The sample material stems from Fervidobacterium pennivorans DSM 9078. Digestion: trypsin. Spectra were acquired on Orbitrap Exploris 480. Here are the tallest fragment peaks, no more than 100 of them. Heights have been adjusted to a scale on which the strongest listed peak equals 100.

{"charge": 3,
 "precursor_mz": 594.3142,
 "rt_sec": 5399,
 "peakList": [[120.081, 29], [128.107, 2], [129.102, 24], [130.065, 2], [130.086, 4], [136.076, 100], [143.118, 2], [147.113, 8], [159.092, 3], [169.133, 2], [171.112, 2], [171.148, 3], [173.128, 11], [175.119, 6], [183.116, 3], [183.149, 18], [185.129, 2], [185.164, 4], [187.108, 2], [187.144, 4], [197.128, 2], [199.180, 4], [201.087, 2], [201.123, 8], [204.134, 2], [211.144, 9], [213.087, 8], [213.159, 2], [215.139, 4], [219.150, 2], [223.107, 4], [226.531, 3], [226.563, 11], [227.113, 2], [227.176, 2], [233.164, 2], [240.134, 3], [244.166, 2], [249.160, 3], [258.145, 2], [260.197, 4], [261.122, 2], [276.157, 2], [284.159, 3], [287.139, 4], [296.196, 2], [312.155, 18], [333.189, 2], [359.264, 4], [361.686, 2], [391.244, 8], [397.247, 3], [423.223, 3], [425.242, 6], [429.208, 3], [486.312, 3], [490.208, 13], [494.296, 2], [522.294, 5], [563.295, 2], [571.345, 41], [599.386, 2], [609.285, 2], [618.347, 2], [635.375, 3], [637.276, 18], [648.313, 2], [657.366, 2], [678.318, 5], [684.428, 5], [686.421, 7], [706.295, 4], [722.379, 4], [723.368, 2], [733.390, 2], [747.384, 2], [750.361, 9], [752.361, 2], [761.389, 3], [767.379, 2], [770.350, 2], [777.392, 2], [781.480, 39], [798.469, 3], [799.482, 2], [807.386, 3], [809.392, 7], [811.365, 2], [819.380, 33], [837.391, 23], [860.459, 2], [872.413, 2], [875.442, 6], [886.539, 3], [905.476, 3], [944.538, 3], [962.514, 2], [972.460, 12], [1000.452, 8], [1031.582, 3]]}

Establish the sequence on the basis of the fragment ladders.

Neutral precursor mass: 1779.921 Da, from m/z 594.3142 at charge 3+.

Start at 19.018 (water plus a proton) and follow the y series from the C-terminus:
y1 147.113: +128.095 = K
y2 260.197: +113.084 = L/I
y3 359.264: +99.067 = V
y5 571.345: +212.081 = a gap (could be D + P, in either order)
y6 684.428: +113.083 = L/I
y7 781.480: +97.052 = P
y8 944.538: +163.058 = Y
y9 1031.582: +87.044 = S
MH+ exceeds the last y ion by 749.35, corresponding to a gap (residues unknown)

The b ions, taken from the N-terminus, build up from a proton (1.007):
b 490.208: +489.201 = a gap (residues unknown)
b 637.276: +147.068 = F
b 750.361: +113.085 = L/I
b 837.391: +87.030 = S
b 1000.452: +163.061 = Y

That gives <489.201>FLSYPL<212.081>VLK; these steps do not settle the rest. L = Leu or Ile.

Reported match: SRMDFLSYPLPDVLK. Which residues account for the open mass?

489.201 = SRMD (calculated 489.201)
212.081 = PD (calculated 212.080)
Its calculated mass is 1779.923 Da, and the precursor gives 1779.921.

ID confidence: 0.99
Ions assigned:
| m/z | ion |
|---|---|
| 120.081 | F immonium |
| 129.102 | y1-H2O |
| 130.086 | y1-NH3 |
| 136.076 | Y immonium |
| 147.113 | y1 |
| 173.128 | internal-LS-CO |
| 183.149 | internal-PL-CO |
| 185.164 | internal-VL-CO |
| 201.123 | internal-LS |
| 211.144 | internal-PL |
| 213.087 | internal-PD |
| 213.159 | internal-VL |
| 227.113 | b2-NH3 |
| 260.197 | y2 |
| 261.122 | internal-YP |
| 312.155 | internal-PDV |
| 359.264 | y3 |
| 391.244 | y7^2+ |
| 423.223 | internal-PLPD |
| 425.242 | internal-LPDV |
| 490.208 | b4 |
| 522.294 | internal-PLPDV |
| 571.345 | y5 |
| 609.285 | a5 |
| 635.375 | internal-PLPDVL |
| 637.276 | b5 |
| 684.428 | y6 |
| 750.361 | b6 |
| 752.361 | b13-H2O^2+ |
| 781.480 | y7 |
| 809.392 | a7 |
| 819.380 | b7-H2O |
| 837.391 | b7 |
| 944.538 | y8 |
| 972.460 | a8 |
| 1000.452 | b8 |
| 1031.582 | y9 |
Looks chimeric with: VGDKIATLVSLSLTPLR, 3+, precursor 595.03. Ions: y1 175.119, y5 599.386, y6 686.421, b8 798.469, y8 886.539